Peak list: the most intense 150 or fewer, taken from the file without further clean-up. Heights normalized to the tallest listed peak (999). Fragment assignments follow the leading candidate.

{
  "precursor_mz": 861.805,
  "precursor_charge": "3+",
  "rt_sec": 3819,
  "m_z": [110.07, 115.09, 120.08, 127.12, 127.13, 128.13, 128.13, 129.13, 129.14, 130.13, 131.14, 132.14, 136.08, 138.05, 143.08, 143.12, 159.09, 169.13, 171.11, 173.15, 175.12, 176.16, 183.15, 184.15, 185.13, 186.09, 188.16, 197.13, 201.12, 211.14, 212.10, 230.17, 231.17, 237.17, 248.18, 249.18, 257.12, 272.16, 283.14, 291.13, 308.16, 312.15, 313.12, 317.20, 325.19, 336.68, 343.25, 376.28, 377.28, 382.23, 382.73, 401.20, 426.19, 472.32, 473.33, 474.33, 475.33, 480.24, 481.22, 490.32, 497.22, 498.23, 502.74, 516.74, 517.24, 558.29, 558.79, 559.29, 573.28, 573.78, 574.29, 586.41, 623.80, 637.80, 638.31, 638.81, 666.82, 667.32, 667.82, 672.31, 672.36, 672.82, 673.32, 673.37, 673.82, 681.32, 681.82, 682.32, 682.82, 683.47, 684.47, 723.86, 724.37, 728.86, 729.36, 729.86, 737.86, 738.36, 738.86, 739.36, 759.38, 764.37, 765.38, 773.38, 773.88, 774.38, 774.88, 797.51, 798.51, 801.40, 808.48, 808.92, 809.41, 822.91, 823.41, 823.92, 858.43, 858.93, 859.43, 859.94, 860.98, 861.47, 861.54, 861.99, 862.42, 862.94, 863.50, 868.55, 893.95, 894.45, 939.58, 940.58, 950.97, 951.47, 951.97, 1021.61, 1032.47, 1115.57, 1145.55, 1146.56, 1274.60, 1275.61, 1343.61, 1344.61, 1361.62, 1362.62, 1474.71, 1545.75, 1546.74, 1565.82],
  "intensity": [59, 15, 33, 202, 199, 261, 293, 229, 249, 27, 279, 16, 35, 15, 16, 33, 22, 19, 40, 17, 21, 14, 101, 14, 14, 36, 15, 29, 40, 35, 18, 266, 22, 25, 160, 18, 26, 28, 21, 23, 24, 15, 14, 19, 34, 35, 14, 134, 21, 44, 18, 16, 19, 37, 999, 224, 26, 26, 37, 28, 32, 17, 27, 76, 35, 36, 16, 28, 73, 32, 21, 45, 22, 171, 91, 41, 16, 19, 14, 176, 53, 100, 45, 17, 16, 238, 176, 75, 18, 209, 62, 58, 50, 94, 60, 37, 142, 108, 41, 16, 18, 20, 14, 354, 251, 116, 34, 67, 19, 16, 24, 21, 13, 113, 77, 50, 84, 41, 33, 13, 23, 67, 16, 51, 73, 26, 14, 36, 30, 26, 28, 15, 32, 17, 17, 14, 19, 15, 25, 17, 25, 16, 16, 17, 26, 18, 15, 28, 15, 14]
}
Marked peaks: 376.28 y1; 473.33 y2; 237.17 y2^2; 586.41 y3; 683.47 y4; 797.51 y5; 868.55 y6; 939.58 y7; 672.36 b4; 336.68 b4^2; 801.40 b5; 401.20 b5^2; 481.22 b6^2; 1032.47 b7; 516.74 b7^2; 1145.55 b8; 573.28 b8^2; 1274.60 b9; 637.80 b9^2; 1361.62 b10; 681.32 b10^2; 1474.71 b11; 737.86 b11^2; 1545.75 b12; 773.38 b12^2; 822.91 b13^2; 858.43 b14^2; 893.95 b15^2; 950.97 b16^2; 1343.61 b10-18; 1344.61 b10-17; 672.31 b10-18^2; 728.86 b11-18^2; 764.37 b12-18^2; 115.09 internal AA-28; 143.08 internal AA; 143.12 internal AV-28; 171.11 internal AV; 183.15 internal PI-28; 185.13 internal AI; 186.09 internal AN; 201.12 internal SI; 211.14 internal PI; 212.10 internal NP; 257.12 internal AAN; 272.16 internal SIA; 283.14 internal ANP; 325.19 internal NPI; 230.17 whole tag; 127.12 reporter; 127.13 reporter; 128.13 reporter; 128.13 reporter; 129.13 reporter; 129.14 reporter; 130.13 reporter; 131.14 reporter; 132.14 reporter M+1; 184.15 internal PI-28 M+1; 231.17 whole tag M+1; 377.28 y1 M+1; 474.33 y2 M+1; 475.33 y2 M+2; 517.24 b7^2 M+1; 573.78 b8^2 M+1; 574.29 b8^2 M+2; 638.31 b9^2 M+1; 638.81 b9^2 M+2; 672.82 b10-18^2 M+1; 673.32 b10-18^2 M+2; 673.37 b4 M+1; 673.82 b10-18^2 M+3; 681.82 b10^2 M+1; 682.32 b10^2 M+2; 682.82 b10^2 M+3; 684.47 y4 M+1; 729.36 b11-18^2 M+1; 729.86 b11-18^2 M+2; 738.36 b11^2 M+1; 738.86 b11^2 M+2; 739.36 b11^2 M+3; 773.88 b12^2 M+1; 774.38 b12^2 M+2; 774.88 b12^2 M+3; 798.51 y5 M+1; 823.41 b13^2 M+1; 823.92 b13^2 M+2; 858.93 b14^2 M+1; 859.43 b14^2 M+2; 859.94 b14^2 M+3; 894.45 b15^2 M+1; 940.58 y7 M+1; 951.47 b16^2 M+1; 951.97 b16^2 M+2; 1146.56 b8 M+1; 1275.61 b9 M+1; 1362.62 b10 M+1
Best hit: (tmt)-RGNDEC(cam)AIESIAVAANPIPK(tmt)
Reliability: confident
Modified residues: a TMT 6/10/11-plex tag on the N-terminus, carbamidomethylation on C6 and a TMT 6/10/11-plex tag on K20 | Formula: C105[13C]8H189N29[15N]2O35S | Bonds covered: 16 of 19 | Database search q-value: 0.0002 | Taxon: Oreochromis niloticus | Measured neutral mass: 2582.393 Da

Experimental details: The material is from Oreochromis niloticus niloticus. Sample details: fraction: 10. Proteins were subjected to digestion with trypsin. Mass spectrometer Q Exactive, fragmentation HCD.